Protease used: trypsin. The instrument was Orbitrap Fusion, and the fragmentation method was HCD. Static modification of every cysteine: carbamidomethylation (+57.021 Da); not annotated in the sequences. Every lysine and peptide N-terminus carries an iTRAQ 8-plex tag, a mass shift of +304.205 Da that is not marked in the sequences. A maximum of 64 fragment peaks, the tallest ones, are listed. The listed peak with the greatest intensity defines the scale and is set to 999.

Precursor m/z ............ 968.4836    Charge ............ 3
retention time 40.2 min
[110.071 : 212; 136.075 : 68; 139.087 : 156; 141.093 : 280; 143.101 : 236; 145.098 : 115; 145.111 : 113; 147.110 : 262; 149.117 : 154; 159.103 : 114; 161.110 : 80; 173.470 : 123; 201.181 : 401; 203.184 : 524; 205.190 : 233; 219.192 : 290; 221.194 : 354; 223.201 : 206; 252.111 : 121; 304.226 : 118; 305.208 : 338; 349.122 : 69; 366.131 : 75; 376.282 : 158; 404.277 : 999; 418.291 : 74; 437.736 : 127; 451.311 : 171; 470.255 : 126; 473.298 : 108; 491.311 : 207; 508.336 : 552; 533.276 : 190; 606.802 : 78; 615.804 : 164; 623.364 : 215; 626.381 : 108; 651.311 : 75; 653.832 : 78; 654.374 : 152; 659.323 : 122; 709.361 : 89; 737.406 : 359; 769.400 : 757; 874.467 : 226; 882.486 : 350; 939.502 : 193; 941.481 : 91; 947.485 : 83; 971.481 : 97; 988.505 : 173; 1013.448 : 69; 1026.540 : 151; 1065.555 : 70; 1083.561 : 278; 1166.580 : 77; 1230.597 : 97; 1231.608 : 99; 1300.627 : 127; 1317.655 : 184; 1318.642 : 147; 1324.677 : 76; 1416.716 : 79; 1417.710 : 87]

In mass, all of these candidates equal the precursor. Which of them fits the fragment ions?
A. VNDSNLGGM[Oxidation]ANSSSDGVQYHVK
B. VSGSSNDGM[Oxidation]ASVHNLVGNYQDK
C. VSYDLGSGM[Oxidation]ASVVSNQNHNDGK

C, sequence VSYDLGSGM[Oxidation]ASVVSNQNHNDGK.

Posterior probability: 99%
Fragment annotation:
110.07  imm. H
136.08  imm. Y
252.11  internal NH
366.13  internal SYD
376.28  a1
404.28  b1
437.74  y5(2+)
451.31  y1
473.30  b2-H2O
491.31  b2
508.34  y2
606.80  y8-H2O(2+)
615.80  y8(2+)
623.36  y3
626.38  a3
654.37  b3
659.32  y9(2+)
737.41  y4
769.40  b4
874.47  y5
882.49  b5
939.50  b6
971.48  y6-NH3
988.51  y6
1026.54  b7
1065.56  b8-H2O
1083.56  b8
1230.60  b9
1231.61  b9 13C
1300.63  y9-NH3
1317.66  y9
1416.72  y10
1417.71  y10 13C